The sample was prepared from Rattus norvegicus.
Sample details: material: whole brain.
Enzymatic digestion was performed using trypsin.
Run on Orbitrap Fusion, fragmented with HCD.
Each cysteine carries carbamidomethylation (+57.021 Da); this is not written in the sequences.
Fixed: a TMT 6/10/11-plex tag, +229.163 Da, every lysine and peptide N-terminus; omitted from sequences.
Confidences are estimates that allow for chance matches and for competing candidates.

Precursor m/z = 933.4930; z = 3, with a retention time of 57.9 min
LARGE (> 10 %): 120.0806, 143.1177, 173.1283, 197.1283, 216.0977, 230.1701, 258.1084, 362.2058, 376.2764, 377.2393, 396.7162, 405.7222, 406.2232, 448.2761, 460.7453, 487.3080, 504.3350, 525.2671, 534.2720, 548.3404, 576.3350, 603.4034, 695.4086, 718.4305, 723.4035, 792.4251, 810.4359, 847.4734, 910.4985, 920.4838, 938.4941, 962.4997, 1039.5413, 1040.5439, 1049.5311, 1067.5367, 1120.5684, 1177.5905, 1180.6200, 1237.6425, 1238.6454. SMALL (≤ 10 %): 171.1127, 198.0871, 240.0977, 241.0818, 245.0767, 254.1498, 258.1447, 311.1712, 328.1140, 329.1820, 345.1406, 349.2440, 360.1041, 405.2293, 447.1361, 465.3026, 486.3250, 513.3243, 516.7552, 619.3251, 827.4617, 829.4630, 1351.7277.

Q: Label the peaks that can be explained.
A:
m/z 376.2764: y1
m/z 504.3350: y2
m/z 603.4034: y3
m/z 718.4305: y4
m/z 847.4734: y5
m/z 962.4997: y6
m/z 1049.5311: y7
m/z 525.2671: y7^2
m/z 1120.5684: y8
m/z 1177.5905: y9
m/z 377.2393: b1
m/z 448.2761: b2
m/z 576.3350: b3
m/z 723.4035: b4
m/z 810.4359: b5
m/z 938.4941: b6
m/z 1067.5367: b7
m/z 1180.6200: b8
m/z 1237.6425: b9
m/z 486.3250: y2-H2O
m/z 487.3080: y2-NH3
m/z 829.4630: y5-H2O
m/z 516.7552: y7-NH3^2
m/z 792.4251: b5-H2O
m/z 920.4838: b6-H2O
m/z 349.2440: a1
m/z 548.3404: a3
m/z 695.4086: a4
m/z 910.4985: a6
m/z 1039.5413: a7
m/z 143.1177: internal IG-CO
m/z 171.1127: internal IG
m/z 198.0871: internal SQ-H2O
m/z 216.0977: internal SQ
m/z 240.0977: internal QE-H2O
m/z 245.0767: internal DE
m/z 258.1084: internal QE
m/z 258.1447: internal SLG
m/z 329.1820: internal GLAS
m/z 345.1406: internal SQE
m/z 360.1041: internal DED
m/z 447.1361: internal SDED
m/z 120.0806: imm F
m/z 230.1701: tag ion
m/z 1040.5439: a7 M+1
m/z 1238.6454: b9 M+1

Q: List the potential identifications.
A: FAQFSQEIGLASLGASDEDVQK (very high, 99%)

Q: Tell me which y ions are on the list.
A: y1, y2, y3, y4, y5, y6, y7, y8 and y9.

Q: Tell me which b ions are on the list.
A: b1, b2, b3, b4, b5, b6, b7, b8 and b9.

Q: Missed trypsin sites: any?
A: Zero missed sites.

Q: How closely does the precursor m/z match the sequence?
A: The expected m/z is 933.4919, making the error +1.1 ppm.